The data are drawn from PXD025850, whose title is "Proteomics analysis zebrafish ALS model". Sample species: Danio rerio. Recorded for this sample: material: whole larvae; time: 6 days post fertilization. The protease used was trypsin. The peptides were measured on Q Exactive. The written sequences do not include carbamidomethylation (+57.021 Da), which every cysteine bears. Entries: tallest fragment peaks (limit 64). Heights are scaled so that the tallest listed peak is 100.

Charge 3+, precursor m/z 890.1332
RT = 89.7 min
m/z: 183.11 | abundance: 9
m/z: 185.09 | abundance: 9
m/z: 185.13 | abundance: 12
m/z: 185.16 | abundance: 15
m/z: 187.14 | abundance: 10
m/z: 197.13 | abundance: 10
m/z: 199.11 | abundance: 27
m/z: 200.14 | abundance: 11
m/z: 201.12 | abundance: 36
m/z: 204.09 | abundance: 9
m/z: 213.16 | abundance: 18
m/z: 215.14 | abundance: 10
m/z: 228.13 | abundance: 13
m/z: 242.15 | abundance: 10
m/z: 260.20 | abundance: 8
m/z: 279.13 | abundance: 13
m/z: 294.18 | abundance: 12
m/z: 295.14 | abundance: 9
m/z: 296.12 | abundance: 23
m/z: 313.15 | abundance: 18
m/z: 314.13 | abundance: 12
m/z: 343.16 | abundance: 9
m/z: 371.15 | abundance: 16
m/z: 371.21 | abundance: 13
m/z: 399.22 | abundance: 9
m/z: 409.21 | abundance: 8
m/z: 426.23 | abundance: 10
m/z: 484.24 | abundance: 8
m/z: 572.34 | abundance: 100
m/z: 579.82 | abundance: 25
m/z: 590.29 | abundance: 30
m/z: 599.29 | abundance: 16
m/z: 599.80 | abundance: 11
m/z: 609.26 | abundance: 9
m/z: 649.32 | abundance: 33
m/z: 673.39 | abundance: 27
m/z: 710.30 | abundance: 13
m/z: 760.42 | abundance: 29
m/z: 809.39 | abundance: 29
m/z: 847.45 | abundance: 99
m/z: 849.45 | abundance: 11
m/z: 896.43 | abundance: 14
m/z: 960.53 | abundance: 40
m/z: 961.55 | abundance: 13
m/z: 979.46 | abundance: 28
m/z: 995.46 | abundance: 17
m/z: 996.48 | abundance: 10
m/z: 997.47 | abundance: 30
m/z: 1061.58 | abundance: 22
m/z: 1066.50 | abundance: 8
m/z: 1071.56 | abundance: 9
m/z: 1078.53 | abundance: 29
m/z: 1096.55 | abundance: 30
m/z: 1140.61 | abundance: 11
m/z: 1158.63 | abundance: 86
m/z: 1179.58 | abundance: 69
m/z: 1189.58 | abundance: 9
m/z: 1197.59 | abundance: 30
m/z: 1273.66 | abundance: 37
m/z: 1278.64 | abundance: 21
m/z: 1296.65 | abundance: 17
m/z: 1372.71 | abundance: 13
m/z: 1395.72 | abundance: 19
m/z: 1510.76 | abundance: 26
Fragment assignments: 260.20 y2 +LK | 572.34 y5 +PSQ | 673.39 y6 +T | 760.42 y7 +S | 847.45 y8 +S | 960.53 y9 +I | 1061.58 y10 +T | 1158.63 y11 +P | 579.82 y11^2 | 1273.66 y12 +D | 1372.71 y13 +V | 185.13 b2 +LA | 371.21 b3 +W | 809.39 b7 | 896.43 b8 +S | 997.47 b9 +T | 1096.55 b10 +V | 1197.59 b11 +T | 1296.65 b12 +V | 1395.72 b13 +V | 1510.76 b14 +D | 1140.61 y11-18 | 979.46 b9-18 | 1078.53 b10-18 | 1179.58 b11-18 | 590.29 b11-18^2 | 1278.64 b12-18 | 183.11 internal TV-18 | 185.09 internal PS | 187.14 internal TI-28 | 197.13 internal TI-18 | 199.11 internal PT | 201.12 internal TV | 215.14 internal TI | 242.15 internal QL | 295.14 internal PSQ-18 | 296.12 internal DPT-18 | 313.15 internal PSQ | 314.13 internal DPT | 399.22 internal PTIS | 426.23 internal PSQL
Peptide matches: {"LAWVSHDSTVTVVDPTISSTPSQLK": 0.99}
Formula: C118H190N30O40
Calculated monoisotopic mass: 2667.3756 Da
Precursor mass error: +0.8 ppm
Share of listed intensity explained: 79%
Protein match: Actin-related protein 2/3 complex subunit (arpc1a, Q7ZUQ0)
Observed mass: 2667.378 Da
Order not fixed by the main ion series: L1-A2, V4-D7, P21-Q23, L24-K25